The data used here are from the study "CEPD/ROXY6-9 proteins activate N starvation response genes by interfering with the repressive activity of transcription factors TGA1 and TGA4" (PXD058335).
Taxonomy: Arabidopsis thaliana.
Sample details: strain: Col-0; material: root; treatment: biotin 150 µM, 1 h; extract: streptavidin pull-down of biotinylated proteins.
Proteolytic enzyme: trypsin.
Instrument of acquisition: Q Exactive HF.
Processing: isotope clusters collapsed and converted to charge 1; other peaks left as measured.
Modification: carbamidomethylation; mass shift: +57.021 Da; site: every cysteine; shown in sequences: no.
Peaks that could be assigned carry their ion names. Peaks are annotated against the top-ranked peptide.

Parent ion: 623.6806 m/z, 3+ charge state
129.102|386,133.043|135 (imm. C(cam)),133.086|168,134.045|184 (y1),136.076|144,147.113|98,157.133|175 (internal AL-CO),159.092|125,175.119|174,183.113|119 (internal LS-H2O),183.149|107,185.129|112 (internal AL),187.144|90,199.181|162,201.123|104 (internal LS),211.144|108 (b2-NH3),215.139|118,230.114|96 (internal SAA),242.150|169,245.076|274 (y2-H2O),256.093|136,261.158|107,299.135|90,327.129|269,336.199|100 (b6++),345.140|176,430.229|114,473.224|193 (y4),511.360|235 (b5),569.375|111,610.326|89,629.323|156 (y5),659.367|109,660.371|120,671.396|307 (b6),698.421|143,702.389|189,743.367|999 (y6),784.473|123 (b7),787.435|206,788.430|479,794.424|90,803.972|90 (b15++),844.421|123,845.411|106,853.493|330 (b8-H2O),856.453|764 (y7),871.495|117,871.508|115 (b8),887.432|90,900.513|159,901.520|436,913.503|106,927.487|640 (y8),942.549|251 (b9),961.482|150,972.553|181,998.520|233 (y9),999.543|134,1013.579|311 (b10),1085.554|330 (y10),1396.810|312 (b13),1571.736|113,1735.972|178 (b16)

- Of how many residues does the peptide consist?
  Residue count: 17.

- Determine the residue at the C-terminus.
  It is aspartate (D).

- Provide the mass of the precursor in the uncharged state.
  It is 1868.020 Da, since (m/z − 1.00728) × 3 gives that value.

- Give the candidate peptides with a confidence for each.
  KVLGLCLSAALNRPLED
How sure: firm, 99%
Close rivals: none

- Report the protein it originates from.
  Methylcrotonoyl-CoA carboxylase beta chain, mitochondrial (MCCB, Q9LDD8), residues 563 to 579 (shared; other genes: 2).

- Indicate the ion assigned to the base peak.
  The peak at m/z 743.367 belongs to y6, i.e. the last 6 residues (NRPLED), charge 1+.

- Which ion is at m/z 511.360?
  m/z 511.360, ion b5, the first 5 residues (KVLGL), charge 1+.

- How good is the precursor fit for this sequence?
  The theoretical value, m/z 623.6803, yields a relative error of +0.5 ppm.